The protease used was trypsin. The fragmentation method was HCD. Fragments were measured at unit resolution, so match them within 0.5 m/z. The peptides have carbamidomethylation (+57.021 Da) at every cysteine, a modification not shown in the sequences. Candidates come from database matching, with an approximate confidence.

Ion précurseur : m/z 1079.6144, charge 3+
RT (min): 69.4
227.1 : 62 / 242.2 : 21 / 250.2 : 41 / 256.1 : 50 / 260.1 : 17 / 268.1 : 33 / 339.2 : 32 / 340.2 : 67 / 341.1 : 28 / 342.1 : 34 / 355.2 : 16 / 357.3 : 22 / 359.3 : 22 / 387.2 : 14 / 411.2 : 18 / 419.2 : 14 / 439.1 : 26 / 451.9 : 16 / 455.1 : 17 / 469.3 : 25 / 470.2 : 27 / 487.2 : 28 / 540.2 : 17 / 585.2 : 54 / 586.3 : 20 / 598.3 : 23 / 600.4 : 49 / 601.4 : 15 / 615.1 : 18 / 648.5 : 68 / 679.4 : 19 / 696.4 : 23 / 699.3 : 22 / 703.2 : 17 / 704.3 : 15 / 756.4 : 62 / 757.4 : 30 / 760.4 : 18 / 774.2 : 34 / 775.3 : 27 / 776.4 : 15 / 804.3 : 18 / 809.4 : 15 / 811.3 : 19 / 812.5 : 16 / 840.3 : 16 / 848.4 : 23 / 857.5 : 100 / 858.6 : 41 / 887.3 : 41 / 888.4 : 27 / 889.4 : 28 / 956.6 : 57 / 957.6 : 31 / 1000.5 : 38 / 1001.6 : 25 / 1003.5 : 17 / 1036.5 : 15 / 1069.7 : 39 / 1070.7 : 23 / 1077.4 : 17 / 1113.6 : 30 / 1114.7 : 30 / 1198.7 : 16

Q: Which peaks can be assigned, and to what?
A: y2 260.1; y3 359.3; y4 487.2; y5 600.4; y6 699.3; y7 756.4; y8 857.5; y9 956.6; y10 1069.7; y11 1198.7; y12++ 648.5; b3 256.1; b4 355.2; b5 469.3; b7 703.2; b8 774.2; b9 887.3; b10 1000.5; b11 1113.6; b13++ 679.4; y2-H2O 242.2; y4-NH3 470.2; b17-H2O++ 848.4; y5 iso1 601.4; y8 iso1 858.6; b9 iso1 888.4; y9 iso1 957.6; b10 iso1 1001.6; y10 iso1 1070.7

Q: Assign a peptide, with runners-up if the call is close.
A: ALAVNPHAILLDEPTSALDPELVTGVLQVIK
Posterior probability: 0.99
Other possibilities: none

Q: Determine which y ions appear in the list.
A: y2, y3, y4, y5, y6, y7, y8, y9, y10, y11 and y12.

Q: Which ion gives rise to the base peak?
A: m/z 857.5 corresponds to y8, i.e. the last 8 residues (TGVLQVIK), charge 1+.

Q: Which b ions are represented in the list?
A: b3, b4, b5, b7, b8, b9, b10, b11 and b13.